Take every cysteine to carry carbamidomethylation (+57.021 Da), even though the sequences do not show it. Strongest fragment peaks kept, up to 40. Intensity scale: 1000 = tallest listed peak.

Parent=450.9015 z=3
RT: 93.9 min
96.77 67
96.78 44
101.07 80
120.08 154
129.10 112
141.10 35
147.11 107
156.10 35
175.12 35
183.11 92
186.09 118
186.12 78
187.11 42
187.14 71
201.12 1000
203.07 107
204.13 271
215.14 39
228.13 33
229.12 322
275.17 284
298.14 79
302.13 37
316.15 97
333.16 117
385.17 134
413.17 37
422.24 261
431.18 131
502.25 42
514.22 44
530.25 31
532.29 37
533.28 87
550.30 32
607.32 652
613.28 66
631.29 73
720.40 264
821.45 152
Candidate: DLSDVTLGQFAGK, probability 99%
PTMs: none
Molecular formula: C59H95N15O21
Calculated mass: 1349.6827 Da
Precursor error: -0.0 ppm
Explained intensity: 90%
Cleavages seen: 11 of 12
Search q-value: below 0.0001
Neutral mass: 1349.683 Da
Residues the ladder does not order: D1-L2
Marked peaks: [(101.07, "immonium Q"), (120.08, "immonium F"), (129.10, "y1-H2O"), (147.11, "y1"), (186.09, "GQ internal"), (186.12, "y2-H2O"), (187.11, "y2-NH3"), (187.14, "TL-CO internal"), (201.12, "a2"), (203.07, "SD internal"), (204.13, "y2"), (215.14, "TL internal"), (229.12, "b2"), (275.17, "y3"), (298.14, "b3-H2O"), (302.13, "SDV internal"), (316.15, "b3"), (333.16, "GQF internal"), (413.17, "b4-H2O"), (422.24, "y4"), (431.18, "b4"), (502.25, "a5"), (530.25, "b5"), (533.28, "y5-NH3"), (550.30, "y5"), (607.32, "y6"), (613.28, "b6-H2O"), (631.29, "b6"), (720.40, "y7"), (821.45, "y8")]

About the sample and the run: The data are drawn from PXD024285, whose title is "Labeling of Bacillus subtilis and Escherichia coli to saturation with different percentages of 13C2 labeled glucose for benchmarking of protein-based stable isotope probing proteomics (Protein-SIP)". The study's record names Escherichia coli and Bacillus subtilis subsp. subtilis 6051-HGW. Digestion enzyme: trypsin. The instrument in this experiment was Q Exactive Plus; ions were fragmented by HCD.